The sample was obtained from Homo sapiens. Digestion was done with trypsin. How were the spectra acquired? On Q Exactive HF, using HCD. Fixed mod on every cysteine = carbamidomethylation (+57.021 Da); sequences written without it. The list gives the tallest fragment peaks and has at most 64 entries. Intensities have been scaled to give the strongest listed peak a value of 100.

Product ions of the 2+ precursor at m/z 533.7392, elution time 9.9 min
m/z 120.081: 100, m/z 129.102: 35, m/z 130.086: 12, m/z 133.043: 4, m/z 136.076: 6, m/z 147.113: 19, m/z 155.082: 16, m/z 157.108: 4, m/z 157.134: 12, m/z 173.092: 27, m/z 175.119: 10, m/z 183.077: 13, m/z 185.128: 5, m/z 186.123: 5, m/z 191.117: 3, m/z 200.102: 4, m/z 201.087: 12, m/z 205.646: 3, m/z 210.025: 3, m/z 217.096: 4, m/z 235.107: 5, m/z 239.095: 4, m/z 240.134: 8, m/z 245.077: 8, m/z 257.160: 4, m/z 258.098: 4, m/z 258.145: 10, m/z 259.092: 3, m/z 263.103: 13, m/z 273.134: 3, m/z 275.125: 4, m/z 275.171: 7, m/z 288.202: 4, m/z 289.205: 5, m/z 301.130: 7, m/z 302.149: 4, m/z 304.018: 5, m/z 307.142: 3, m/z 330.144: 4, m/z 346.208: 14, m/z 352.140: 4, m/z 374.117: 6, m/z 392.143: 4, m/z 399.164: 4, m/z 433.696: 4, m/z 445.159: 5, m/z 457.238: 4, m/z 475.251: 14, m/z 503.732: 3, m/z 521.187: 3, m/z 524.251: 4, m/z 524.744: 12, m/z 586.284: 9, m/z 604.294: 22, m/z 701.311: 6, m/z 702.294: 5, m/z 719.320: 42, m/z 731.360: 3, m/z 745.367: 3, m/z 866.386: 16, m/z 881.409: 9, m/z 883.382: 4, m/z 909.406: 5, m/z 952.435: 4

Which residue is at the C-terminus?
Residue: lysine (K).

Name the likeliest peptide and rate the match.
EAFDEEAQK
Chance of being right: 99%
Also possible: -

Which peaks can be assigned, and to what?
F immonium (120.081), y1-H2O (129.102), y1-NH3 (130.086), y1 (147.113), a2 (173.092), b2-H2O (183.077), internal-AQ (200.102), b2 (201.087), internal-FD-CO (235.107), internal-DE (245.077), y2-H2O (257.160), y2-NH3 (258.145), internal-EE (259.092), internal-FD (263.103), y2 (275.171), b3-H2O (330.144), y3 (346.208), internal-DEE (374.117), internal-FDE (392.143), y7(2+) (433.696), internal-DEEA (445.159), y4-H2O (457.238), y4 (475.251), internal-FDEE (521.187), y5-H2O (586.284), y5 (604.294), y6-H2O (701.311), y6-NH3 (702.294), y6 (719.320), y7 (866.386)

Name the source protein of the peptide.
NACHT, LRR and PYD domains-containing protein 14 (NLRP14, Q86W24), residues 1053 to 1061.

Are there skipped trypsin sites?
Count: 0.